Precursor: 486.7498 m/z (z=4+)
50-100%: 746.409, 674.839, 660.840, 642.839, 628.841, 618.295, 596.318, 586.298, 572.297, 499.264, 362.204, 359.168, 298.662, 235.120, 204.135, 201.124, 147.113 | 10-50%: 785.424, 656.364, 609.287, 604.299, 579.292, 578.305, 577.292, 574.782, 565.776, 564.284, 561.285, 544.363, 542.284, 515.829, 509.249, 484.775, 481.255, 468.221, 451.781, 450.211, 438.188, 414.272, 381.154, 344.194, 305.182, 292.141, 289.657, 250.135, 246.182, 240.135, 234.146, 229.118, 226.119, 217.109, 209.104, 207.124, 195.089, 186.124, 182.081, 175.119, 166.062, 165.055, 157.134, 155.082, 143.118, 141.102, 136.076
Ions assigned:
147.113: y1 +K
204.135: y2 +G
305.182: y3 +T
362.204: y4 +G
499.264: y5 +H
250.135: y5²⁺
596.318: y6 +P
298.662: y6²⁺
359.168: b3 +RSD
574.782: b10²⁺
618.295: b11²⁺ +S
674.839: b12²⁺ +L
186.124: y2-H2O
344.194: y4-H2O
481.255: y5-H2O
578.305: y6-H2O
579.292: y6-NH3
289.657: y6-H2O²⁺
565.776: b10-H2O²⁺
609.287: b11-H2O²⁺
292.141: int PHG
450.211: int PHGTG
Sequence: RSDQM[Oxidation]VRGTTSLPHGTGK
Estimated confidence: 0.99
Could also be: none close
Chemical formula: C78H134N28O28S; Theoretical neutral mass: 1942.9643 Da; Precursor mass error: +3.0 ppm; Intensity explained: 43%; Backbone bonds with an ion: 9 of 17; From protein: Large ribosomal subunit protein uL1 (rplA, A0A0K2G9K8); Taxon: Nitrospira moscoviensis; Neutral mass: 1942.970 Da

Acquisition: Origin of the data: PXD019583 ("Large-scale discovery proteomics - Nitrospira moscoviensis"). The material is from Nitrospira moscoviensis. Proteolysis: trypsin. Note that the instrument was Q Exactive.